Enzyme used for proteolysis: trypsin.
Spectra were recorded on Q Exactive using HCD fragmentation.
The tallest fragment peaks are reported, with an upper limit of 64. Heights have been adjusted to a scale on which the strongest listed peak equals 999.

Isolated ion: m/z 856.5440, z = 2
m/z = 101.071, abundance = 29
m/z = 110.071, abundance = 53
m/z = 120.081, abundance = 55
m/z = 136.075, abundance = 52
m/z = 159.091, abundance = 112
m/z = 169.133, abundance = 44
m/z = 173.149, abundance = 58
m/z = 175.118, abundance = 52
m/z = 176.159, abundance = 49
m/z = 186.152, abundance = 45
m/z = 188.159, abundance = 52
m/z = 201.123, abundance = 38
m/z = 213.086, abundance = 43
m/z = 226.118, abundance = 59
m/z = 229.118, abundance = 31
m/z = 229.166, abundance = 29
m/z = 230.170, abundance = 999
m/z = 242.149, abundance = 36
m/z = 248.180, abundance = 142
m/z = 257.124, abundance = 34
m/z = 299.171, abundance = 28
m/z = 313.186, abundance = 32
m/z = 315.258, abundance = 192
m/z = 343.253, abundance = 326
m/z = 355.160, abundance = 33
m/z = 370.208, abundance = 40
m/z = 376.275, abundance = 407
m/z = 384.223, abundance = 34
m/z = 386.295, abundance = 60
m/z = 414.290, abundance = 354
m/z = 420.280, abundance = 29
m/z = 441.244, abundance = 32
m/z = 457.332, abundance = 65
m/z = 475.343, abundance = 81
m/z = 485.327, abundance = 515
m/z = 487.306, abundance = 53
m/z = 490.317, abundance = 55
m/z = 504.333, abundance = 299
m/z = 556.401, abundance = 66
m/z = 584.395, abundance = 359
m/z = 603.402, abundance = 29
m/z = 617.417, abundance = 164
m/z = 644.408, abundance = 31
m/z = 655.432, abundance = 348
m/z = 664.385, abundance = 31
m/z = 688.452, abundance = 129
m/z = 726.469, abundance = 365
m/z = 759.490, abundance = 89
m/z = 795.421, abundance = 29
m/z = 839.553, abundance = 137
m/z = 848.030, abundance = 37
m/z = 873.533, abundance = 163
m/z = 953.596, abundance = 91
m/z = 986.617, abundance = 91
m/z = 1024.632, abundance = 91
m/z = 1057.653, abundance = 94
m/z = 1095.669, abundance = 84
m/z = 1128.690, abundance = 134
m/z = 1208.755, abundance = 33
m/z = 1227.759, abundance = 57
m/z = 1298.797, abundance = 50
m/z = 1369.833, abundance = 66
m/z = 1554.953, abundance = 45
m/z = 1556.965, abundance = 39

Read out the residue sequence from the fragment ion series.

Precursor m/z = 856.5440, charge = 2+, neutral mass = 1711.073 Da.

y ladder, starting at 19.018 for water plus a proton, read from the C-terminus:
y1 376.275: +357.257 = K(+229.16)
y2 504.333: +128.058 = Q
y3 617.417: +113.084 = L/I
y4 688.452: +71.035 = A
y5 759.490: +71.038 = A
y6 873.533: +114.043 = N
y7 986.617: +113.084 = L/I
y8 1057.653: +71.036 = A
y9 1128.690: +71.037 = A
y10 1227.759: +99.069 = V
y11 1298.797: +71.038 = A
y12 1369.833: +71.036 = A
End of the y ladder to MH+: 342.25 = L/I with the terminal +229.16

b ions read from the N-terminal end; the starting point is a proton (1.007):
b1 343.253: +342.246 = L/I with the terminal +229.16
b2 414.290: +71.037 = A
b3 485.327: +71.037 = A
b4 584.395: +99.068 = V
b5 655.432: +71.037 = A
b6 726.469: +71.037 = A
b7 839.553: +113.084 = L/I
b8 953.596: +114.043 = N
b9 1024.632: +71.036 = A
b10 1095.669: +71.037 = A
b11 1208.755: +113.086 = L/I
Going from the last b ion to the whole peptide (MH+ minus water): 485.32 = a gap consistent with K(+229.16) + Q

Match: (tmt)-LAAVAAINAAIQK(tmt), calculated mass 1711.076 Da. The steps do not tell L from I, so the letters chosen there are not shown by the ladders.

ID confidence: almost certain, 99%
Assigned peaks:
230.170,cleaved tag
485.327,b3
376.275,y1
726.469,b6
584.395,b4
414.290,b2
655.432,b5
343.253,b1
504.333,y2
315.258,a1
617.417,y3
873.533,y6
839.553,b7
1128.690,y9
688.452,y4
1057.653,y8
953.596,b8
1024.632,b9
986.617,y7
759.490,y5
1095.669,b10
556.401,a4
1369.833,y12
457.332,a3
386.295,a2
1227.759,y10
487.306,y2-NH3
1298.797,y11
370.208,int AAIN
848.030,parent-NH3 2+
242.149,int IQ
384.223,int AAIQ
257.124,int NAA
1208.755,b11
313.186,int AIQ
101.071,immonium Q
299.171,int AIN